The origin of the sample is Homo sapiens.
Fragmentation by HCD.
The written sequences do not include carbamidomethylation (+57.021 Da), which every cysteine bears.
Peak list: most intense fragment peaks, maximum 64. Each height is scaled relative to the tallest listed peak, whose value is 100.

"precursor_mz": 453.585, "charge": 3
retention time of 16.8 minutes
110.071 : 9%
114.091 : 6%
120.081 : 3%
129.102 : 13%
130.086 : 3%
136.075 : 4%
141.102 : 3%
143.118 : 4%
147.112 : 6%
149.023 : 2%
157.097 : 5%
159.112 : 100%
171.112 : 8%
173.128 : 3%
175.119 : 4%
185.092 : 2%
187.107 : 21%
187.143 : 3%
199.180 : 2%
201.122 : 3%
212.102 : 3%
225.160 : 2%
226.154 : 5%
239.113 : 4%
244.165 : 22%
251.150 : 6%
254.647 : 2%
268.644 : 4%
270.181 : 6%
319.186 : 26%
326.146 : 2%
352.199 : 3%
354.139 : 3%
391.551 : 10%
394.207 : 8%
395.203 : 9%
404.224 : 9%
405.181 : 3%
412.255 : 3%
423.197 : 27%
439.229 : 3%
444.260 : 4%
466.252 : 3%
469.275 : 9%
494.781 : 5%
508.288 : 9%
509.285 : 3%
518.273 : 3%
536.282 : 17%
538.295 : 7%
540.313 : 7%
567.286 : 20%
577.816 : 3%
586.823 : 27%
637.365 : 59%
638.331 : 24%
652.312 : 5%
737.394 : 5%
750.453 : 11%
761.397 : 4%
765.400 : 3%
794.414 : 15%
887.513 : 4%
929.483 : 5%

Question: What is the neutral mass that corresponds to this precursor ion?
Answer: Applying (m/z − 1.00728) × 3 yields 1357.733 Da.

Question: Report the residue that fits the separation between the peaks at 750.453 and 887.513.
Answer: Here the gap is 137.060, a match for histidine (H) with its residue mass of 137.059.

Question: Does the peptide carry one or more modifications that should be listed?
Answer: No modification to report.

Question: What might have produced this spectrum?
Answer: SVPSTHLPAGPAPK [99%]

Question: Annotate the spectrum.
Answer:
* 110.071 = imm H
* 129.102 = y1-18
* 130.086 = y1-17
* 147.112 = y1
* 157.097 = int PS-28
* 159.112 = a2
* 185.092 = int PS
* 187.107 = b2
* 226.154 = y2-18
* 239.113 = int TH
* 244.165 = y2
* 251.150 = int HL
* 319.186 = y7^2
* 326.146 = int STH
* 352.199 = int THL
* 391.551 = y12^3
* 394.207 = int PAGPA
* 412.255 = y4
* 423.197 = int PSTH
* 439.229 = int STHL
* 444.260 = y9^2
* 469.275 = y5
* 494.781 = y10^2
* 536.282 = int PSTHL
* 538.295 = y11^2
* 540.313 = y6
* 577.816 = y12-18^2
* 586.823 = y12^2
* 637.365 = y7
* 750.453 = y8
* 887.513 = y9
* 929.483 = b10-18